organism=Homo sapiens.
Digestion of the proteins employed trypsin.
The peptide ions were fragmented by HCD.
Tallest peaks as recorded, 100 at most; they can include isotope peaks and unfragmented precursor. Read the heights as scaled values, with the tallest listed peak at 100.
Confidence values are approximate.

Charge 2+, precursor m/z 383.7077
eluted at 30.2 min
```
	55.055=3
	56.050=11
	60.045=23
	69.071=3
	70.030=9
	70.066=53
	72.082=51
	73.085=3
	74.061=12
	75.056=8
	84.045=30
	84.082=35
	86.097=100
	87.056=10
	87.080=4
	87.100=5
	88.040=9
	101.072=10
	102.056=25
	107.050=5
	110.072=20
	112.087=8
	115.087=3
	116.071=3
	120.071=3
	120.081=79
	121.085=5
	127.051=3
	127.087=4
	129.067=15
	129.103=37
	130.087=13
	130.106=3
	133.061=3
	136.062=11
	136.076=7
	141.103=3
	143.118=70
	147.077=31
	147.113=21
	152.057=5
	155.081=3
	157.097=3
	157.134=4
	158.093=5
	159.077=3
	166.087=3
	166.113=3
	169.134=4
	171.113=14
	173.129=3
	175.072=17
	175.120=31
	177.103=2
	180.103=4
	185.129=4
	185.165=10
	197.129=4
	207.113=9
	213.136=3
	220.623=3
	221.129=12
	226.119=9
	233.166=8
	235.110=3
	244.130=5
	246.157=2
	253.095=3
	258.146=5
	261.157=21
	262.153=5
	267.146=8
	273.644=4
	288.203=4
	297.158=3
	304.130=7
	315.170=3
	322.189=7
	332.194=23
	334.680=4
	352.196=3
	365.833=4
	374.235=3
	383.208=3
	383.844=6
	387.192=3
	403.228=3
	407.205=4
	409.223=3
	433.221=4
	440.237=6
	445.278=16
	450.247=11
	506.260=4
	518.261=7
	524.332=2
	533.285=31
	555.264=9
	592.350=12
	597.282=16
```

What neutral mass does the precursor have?
765.401 Da, obtained as 2 × (m/z − 1.00728).

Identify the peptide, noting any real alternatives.
SSFLANK, very strong, 98%

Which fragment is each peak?
- a1, 60.045
- imm. K-NH3, 84.082
- imm. L/I, 86.097
- imm. N, 87.056
- imm. L/I M+1, 87.100
- imm. F, 120.081
- imm. F M+1, 121.085
- y1-H2O, 129.103
- y1-NH3, 130.087
- y1-H2O M+1, 130.106
- a2, 147.077
- y1, 147.113
- b2, 175.072
- y2-NH3, 244.130
- y2, 261.157
- b3-H2O, 304.130
- y3-NH3, 315.170
- y3, 332.194
- y4, 445.278
- b5, 506.260
- y5, 592.350

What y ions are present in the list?
y1, y2, y3, y4 and y5.

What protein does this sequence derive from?
Kinesin-like protein KIF14 (KIF14, Q15058), residues 319 to 325.